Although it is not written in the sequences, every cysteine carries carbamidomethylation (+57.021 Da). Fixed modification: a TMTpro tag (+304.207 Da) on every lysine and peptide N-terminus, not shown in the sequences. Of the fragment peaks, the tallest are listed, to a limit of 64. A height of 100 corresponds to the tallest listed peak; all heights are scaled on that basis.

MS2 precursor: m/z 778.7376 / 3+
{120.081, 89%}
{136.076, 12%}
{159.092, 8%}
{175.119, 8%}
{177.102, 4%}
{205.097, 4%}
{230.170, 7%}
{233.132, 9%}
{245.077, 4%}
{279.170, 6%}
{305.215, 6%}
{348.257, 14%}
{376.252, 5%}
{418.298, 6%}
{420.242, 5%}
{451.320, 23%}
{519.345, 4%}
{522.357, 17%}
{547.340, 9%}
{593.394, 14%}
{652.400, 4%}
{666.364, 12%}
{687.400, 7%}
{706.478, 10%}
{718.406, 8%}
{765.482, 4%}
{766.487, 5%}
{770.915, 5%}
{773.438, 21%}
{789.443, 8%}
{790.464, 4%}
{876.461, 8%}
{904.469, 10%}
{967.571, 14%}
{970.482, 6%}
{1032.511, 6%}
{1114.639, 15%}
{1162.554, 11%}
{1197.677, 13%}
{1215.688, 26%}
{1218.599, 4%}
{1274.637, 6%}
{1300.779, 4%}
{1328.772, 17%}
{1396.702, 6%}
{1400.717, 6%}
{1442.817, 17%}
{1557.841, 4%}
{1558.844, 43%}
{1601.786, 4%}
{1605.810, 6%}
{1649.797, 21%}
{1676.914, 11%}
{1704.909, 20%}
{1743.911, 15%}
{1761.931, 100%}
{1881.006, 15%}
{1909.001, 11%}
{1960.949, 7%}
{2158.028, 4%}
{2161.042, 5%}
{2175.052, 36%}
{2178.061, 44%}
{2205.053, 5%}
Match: DKDFTLNDFGFM[Oxidation]IF
How sure: 99%
Other candidates: none
Chemical formula: C97[13C]14H162N18[15N]4O30S
Monoisotopic mass: 2333.1899 Da
Share of listed intensity explained: 47%
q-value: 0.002
Assignments: 120.081 [imm. F], 177.102 [internal-FG-CO], 205.097 [internal-FG], 279.170 [y2], 305.215 [cleaved tag], 420.242 [b1], 770.915 [b8-NH3^2], 967.571 [b3], 1114.639 [b4], 1197.677 [b5-H2O], 1215.688 [b5], 1300.779 [a6], 1328.772 [b6], 1442.817 [b7], 1557.841 [b8], 1676.914 [a9], 1704.909 [b9], 1743.911 [b10-H2O], 1761.931 [b10], 1881.006 [a11], 1909.001 [b11]

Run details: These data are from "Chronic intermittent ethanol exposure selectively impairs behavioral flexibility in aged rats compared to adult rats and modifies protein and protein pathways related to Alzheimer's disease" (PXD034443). Organism of origin: Rattus norvegicus. Experimental condition: material: hippocampus; time: aged (70 weeks old at start); tmt mix: ethanol gavage and water gavage rats; fraction: 8. For digestion, trypsin was used. The mass spectrometer used for acquisition was Q Exactive HF.